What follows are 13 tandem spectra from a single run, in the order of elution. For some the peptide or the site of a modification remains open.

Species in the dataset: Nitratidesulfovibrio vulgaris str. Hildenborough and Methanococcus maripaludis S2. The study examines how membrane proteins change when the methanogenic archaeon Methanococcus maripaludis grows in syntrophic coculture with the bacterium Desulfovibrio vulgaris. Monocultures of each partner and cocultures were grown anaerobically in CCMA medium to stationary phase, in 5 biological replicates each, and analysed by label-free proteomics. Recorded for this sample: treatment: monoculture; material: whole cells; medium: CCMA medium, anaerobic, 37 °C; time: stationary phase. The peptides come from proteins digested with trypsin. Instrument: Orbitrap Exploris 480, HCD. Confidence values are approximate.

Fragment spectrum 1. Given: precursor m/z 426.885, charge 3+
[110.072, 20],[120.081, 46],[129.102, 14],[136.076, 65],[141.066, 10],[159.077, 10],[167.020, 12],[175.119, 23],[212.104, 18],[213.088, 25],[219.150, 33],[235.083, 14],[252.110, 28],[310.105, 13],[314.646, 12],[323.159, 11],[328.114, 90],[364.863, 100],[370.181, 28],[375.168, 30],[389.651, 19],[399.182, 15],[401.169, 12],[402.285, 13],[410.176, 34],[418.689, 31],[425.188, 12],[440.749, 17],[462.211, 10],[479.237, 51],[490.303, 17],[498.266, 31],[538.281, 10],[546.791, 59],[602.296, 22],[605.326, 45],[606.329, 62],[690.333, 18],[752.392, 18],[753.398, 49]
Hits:
1) ADPDVIEVVKR and a calcium ion in place of two protons (+37.947 Da), position not fixed by the fragments (low)
Fragment annotation: 159.077 [a2] | 175.119 [y1] | 364.863 [y9³⁺] | 402.285 [y3] | 440.749 [y7²⁺] | 498.266 [y8²⁺] | 538.281 [y9-NH3²⁺] | 546.791 [y9²⁺]

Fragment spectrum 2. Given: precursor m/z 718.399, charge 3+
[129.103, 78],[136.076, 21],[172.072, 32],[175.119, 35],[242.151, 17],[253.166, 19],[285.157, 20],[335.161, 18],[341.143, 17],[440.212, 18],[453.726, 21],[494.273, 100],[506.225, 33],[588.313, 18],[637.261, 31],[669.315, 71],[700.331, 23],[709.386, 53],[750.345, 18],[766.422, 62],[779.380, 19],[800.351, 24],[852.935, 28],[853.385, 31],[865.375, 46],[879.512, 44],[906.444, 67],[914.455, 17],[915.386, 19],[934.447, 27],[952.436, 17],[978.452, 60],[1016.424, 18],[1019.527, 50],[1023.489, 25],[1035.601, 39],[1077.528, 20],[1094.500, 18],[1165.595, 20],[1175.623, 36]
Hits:
1) VIVHGNNGDIVGVLGSKPPH(+15.99)K (very low)
2) VIVHGNNGDIVGVLGSKP(+15.99)PHK (very low)
3) VIVHGNNGDIVGVLGSKPP(+15.99)HK (very low)
Too few site-determining ions to place the modification firmly.
Fragment annotation, assuming the first: 129.103 [y1-H2O] | 453.726 [b9²⁺] | 494.273 [y4] | 588.313 [b12²⁺] | 766.422 [y7] | 879.512 [y8] | 906.444 [b9] | 1019.527 [b10] | 1035.601 [y10] | 1175.623 [b12]

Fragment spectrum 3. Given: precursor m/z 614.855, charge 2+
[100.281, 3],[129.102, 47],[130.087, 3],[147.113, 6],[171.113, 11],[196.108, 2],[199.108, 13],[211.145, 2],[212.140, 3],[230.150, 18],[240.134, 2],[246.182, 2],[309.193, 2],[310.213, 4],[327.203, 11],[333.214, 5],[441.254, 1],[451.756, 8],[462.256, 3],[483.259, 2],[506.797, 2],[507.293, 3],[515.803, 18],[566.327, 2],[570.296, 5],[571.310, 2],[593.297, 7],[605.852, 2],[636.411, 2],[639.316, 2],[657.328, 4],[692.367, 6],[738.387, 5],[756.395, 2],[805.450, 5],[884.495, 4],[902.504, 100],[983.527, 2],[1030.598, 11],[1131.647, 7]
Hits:
1) PTKPLVMESVK (very high)
Fragment annotation: 129.102 [y1-H2O] | 130.087 [y1-NH3] | 147.113 [y1] | 171.113 [a2] | 199.108 [b2] | 211.145 [int(PL)] | 212.140 [int(TK-H2O)] | 230.150 [int(TK)] | 246.182 [y2] | 309.193 [b3-H2O] | 310.213 [int(PLV)] | 327.203 [b3] | 333.214 [y3] | 441.254 [int(PLVM)] | 451.756 [y8²⁺] | 462.256 [y4] | 483.259 [b9-H2O²⁺] | 506.797 [y9-H2O²⁺] | 507.293 [y9-NH3²⁺] | 515.803 [y9²⁺] | 566.327 [y10²⁺] | 570.296 [int(PLVME)] | 593.297 [y5] | 605.852 [p-H2O²⁺] | 636.411 [b6] | 657.328 [int(PLVMES)] | 692.367 [y6] | 805.450 [y7] | 884.495 [y8-H2O] | 902.504 [y8] | 983.527 [b9] | 1030.598 [y9] | 1131.647 [y10]

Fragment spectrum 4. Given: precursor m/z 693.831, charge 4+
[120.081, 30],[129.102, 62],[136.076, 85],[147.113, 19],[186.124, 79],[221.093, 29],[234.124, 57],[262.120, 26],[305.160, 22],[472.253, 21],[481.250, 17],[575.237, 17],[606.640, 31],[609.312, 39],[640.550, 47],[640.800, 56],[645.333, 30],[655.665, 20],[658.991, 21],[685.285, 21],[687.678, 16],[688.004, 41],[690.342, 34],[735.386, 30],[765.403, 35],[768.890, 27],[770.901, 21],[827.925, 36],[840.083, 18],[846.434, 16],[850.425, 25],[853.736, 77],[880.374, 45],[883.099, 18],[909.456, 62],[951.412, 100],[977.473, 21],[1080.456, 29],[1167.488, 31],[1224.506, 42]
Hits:
1) NVPVEAGKEYEVTIEDMGKGGDGIAR with a potassium ion in place of a proton (+37.956 Da); the site is not settled (very low)
Fragment annotation: 136.076 [imm(Y)] | 186.124 [a2] | 481.250 [y10²⁺] | 640.550 [y24⁴⁺] | 640.800 [y24⁴⁺ iso1] | 645.333 [y7] | 853.736 [y24³⁺]

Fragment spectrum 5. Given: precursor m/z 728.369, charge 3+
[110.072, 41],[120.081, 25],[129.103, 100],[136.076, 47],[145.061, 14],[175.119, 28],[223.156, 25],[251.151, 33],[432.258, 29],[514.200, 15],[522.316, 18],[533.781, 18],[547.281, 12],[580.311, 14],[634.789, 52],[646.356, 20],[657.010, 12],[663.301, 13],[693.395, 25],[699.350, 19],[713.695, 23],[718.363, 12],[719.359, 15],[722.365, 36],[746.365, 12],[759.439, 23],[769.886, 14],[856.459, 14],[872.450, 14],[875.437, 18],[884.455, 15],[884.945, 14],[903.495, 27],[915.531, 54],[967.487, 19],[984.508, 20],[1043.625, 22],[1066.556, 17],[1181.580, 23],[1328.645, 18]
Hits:
1) SGASIDDTELIKGVLVDKER + a calcium ion in place of two protons (+37.947 Da) (site open) (high)
Fragment annotation: 145.061 [b2] | 175.119 [y1] | 432.258 [y3] | 522.316 [y9²⁺] | 547.281 [y4] | 634.789 [b12²⁺] | 646.356 [y5] | 663.301 [b13²⁺] | 722.365 [p-H2O³⁺] | 759.439 [y6] | 875.437 [y15-H2O²⁺] | 884.455 [y15²⁺] | 915.531 [y8] | 984.508 [y17²⁺] | 1043.625 [y9]

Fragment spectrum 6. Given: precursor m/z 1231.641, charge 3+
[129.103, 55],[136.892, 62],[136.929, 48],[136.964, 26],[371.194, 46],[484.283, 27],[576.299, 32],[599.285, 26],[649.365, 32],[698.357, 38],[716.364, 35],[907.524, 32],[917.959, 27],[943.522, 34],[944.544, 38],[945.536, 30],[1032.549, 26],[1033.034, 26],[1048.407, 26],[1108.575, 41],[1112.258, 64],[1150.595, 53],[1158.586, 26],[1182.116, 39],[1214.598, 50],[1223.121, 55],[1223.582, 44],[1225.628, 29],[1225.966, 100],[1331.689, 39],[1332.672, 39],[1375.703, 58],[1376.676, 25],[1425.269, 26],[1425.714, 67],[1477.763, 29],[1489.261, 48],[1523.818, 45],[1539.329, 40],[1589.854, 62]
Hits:
1) IMDGVTVKVSGEDVVVSGANKEFVGQTAANIEQATK via the M+1 peak (very low)
2) IMDGVTVKVSGEDVVVSGAN(+0.98)KEFVGQTAANIEQATK (very low)
A deamidated peptide is hard to tell from a heavier isotope of the unmodified one.
Fragment annotation, assuming the first: 129.103 [y1-H2O] | 576.299 [y5] | 599.285 [b6-H2O] | 698.357 [b7-H2O] | 716.364 [b7] | 943.522 [b9] | 1214.598 [y12-NH3] | 1225.628 [p-NH3³⁺] | 1225.966 [p-NH3³⁺ iso1] | 1477.763 [y14]

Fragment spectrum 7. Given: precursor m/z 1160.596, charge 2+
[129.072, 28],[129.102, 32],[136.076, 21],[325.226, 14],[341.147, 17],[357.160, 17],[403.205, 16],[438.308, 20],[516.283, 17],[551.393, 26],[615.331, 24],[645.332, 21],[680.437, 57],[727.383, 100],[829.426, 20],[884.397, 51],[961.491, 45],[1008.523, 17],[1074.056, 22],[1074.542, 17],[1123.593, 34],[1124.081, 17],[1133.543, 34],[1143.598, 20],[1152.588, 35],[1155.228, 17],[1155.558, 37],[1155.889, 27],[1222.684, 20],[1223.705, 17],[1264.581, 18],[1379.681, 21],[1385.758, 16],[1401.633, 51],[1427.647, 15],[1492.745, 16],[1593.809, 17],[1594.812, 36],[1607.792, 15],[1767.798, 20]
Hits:
1) KAGQMVVDITGGEGIHPPNLMVG (low)
Fragment annotation: 615.331 [b6] | 727.383 [y7] | 829.426 [b8] | 1593.809 [b16]

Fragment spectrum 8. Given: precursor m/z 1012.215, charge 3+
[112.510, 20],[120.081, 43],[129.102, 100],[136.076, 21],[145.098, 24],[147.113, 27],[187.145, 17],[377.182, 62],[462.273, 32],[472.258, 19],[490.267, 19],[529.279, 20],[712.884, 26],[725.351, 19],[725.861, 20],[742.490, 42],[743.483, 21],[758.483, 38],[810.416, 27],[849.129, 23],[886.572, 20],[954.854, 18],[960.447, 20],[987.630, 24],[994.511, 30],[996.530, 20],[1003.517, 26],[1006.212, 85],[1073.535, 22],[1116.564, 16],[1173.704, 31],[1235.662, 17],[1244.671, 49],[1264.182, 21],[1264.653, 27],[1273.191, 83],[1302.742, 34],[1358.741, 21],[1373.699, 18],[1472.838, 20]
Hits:
1) ATFGIGPGDKATFDALGIEWTKP(+15.99)VGTIKK (very low)
Fragment annotation: 120.081 [imm(F)] | 129.102 [y1-H2O] | 145.098 [a2] | 147.113 [y1] | 377.182 [b4] | 462.273 [a5] | 472.258 [b5-H2O] | 490.267 [b5] | 529.279 [b6-H2O] | 725.351 [b15²⁺] | 758.483 [y7] | 810.416 [b17²⁺] | 886.572 [y8] | 954.854 [y27³⁺] | 987.630 [y9] | 1006.212 [p-H2O³⁺] | 1116.564 [b12] | 1173.704 [y10] | 1235.662 [y23-H2O²⁺] | 1244.671 [y23²⁺] | 1264.182 [y24-H2O²⁺] | 1264.653 [b25-H2O²⁺] | 1273.191 [y24²⁺] | 1302.742 [y11] | 1472.838 [y13]

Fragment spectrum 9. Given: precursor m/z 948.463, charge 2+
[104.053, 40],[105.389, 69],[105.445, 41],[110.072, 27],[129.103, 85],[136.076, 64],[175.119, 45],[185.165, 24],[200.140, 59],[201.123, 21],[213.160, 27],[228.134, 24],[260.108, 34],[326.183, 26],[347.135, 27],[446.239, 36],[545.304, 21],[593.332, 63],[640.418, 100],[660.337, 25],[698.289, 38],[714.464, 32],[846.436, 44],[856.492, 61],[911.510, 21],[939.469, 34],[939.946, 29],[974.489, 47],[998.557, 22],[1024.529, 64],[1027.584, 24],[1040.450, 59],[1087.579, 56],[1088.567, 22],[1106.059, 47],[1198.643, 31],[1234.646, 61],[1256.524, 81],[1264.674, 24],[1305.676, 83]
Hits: unknown

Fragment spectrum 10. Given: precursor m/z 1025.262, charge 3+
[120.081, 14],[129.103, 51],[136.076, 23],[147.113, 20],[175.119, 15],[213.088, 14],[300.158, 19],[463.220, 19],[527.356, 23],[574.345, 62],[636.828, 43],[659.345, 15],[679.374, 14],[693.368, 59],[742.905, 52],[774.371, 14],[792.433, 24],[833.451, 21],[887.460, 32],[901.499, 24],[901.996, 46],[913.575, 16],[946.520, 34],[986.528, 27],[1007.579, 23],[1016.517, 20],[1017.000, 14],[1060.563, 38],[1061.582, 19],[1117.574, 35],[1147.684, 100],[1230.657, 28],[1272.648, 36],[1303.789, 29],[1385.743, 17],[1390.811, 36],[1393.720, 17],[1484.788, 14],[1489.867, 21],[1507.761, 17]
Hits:
1) ALDYLKEINPDIVVVSGVPHALLIENLK via the M+1 peak (very high)
Fragment annotation: 129.103 [y1-H2O] | 136.076 [imm(Y)] | 147.113 [y1] | 213.088 [int(PD)] | 300.158 [b3] | 463.220 [b4] | 574.345 [y10²⁺] | 636.828 [b11²⁺] | 693.368 [b12²⁺] | 742.905 [b13²⁺] | 792.433 [b14²⁺] | 833.451 [b7] | 913.575 [y8] | 946.520 [b8] | 1060.563 [b9] | 1147.684 [y10] | 1272.648 [b11] | 1303.789 [y12] | 1385.743 [b12] | 1390.811 [y13] | 1484.788 [b13] | 1489.867 [y14]

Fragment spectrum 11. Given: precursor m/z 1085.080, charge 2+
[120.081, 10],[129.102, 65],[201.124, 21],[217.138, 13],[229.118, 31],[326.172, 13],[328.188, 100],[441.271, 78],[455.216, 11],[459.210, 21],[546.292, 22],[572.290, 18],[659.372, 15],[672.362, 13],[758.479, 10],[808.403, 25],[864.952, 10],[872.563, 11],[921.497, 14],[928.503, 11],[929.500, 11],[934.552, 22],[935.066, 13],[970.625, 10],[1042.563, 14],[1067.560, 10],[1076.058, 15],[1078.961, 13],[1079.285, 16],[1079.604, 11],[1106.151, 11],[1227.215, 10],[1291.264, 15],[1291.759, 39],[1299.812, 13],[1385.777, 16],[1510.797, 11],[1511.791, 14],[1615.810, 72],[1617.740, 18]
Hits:
1) DIVLLPTFEVFVDLPSSQK plus a sodium ion in place of a proton (+21.982 Da), site not determined (low)
Fragment annotation: 120.081 [imm(F)] | 129.102 [y1-H2O] | 201.124 [a2] | 229.118 [b2] | 328.188 [b3] | 441.271 [b4] | 546.292 [y5] | 659.372 [y6] | 808.403 [y14²⁺] | 864.952 [y15²⁺] | 921.497 [y16²⁺] | 1076.058 [p-H2O²⁺] | 1510.797 [b13] | 1511.791 [b13 iso1] | 1615.810 [y14]

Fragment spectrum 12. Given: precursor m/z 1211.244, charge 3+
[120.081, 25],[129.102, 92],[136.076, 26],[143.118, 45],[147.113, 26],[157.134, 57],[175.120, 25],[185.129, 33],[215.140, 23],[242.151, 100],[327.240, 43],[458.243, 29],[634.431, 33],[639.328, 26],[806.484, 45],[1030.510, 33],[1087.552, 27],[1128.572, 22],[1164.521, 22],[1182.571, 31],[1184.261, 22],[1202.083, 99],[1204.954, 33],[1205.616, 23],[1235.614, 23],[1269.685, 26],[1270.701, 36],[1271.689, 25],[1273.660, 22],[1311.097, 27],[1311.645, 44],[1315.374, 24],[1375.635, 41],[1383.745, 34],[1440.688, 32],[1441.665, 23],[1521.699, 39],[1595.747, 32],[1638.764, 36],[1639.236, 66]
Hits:
1) ALGISFYEEGDLNYETSNEDSEFTLGDFIKVK via the M+1 peak (high)
Fragment annotation: 120.081 [imm(F)] | 129.102 [y1-H2O] | 136.076 [imm(Y)] | 147.113 [y1] | 157.134 [a2] | 185.129 [b2] | 242.151 [b3] | 634.431 [y5] | 806.484 [y7] | 1164.521 [b11-H2O] | 1311.097 [y23²⁺] | 1375.635 [y24²⁺] | 1383.745 [y12] | 1521.699 [y26²⁺] | 1638.764 [y28²⁺]

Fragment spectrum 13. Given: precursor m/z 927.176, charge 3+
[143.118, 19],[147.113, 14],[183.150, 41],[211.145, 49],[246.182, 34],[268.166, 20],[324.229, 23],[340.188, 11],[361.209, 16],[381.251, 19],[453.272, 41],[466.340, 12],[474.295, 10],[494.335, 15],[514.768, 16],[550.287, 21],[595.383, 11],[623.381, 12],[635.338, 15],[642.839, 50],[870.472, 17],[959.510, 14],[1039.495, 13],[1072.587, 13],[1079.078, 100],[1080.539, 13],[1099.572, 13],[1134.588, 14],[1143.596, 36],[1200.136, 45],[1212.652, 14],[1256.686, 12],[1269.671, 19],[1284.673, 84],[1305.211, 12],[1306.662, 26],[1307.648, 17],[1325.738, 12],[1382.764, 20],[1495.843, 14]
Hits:
1) GLPLLEPEIVDALLPDLEEQVLDVK + a sodium ion in place of a proton (+21.982 Da) (site open) (high)
Fragment annotation: 143.118 [a2] | 147.113 [y1] | 183.150 [int(LP-CO)] | 211.145 [int(LP)] | 246.182 [y2] | 268.166 [b3] | 324.229 [int(LPL)] | 340.188 [int(LEP)] | 361.209 [y3] | 381.251 [b4] | 453.272 [int(PLLE)] | 466.340 [a5] | 474.295 [y4] | 494.335 [b5] | 595.383 [a6] | 623.381 [b6] | 642.839 [y11²⁺] | 870.472 [y23³⁺] | 959.510 [y8] | 1072.587 [y9] | 1079.078 [y19²⁺] | 1134.588 [y20-H2O²⁺] | 1143.596 [y20²⁺] | 1200.136 [y21²⁺] | 1256.686 [y22²⁺] | 1269.671 [b12] | 1284.673 [y11] | 1305.211 [y23²⁺] | 1382.764 [b13] | 1495.843 [b14]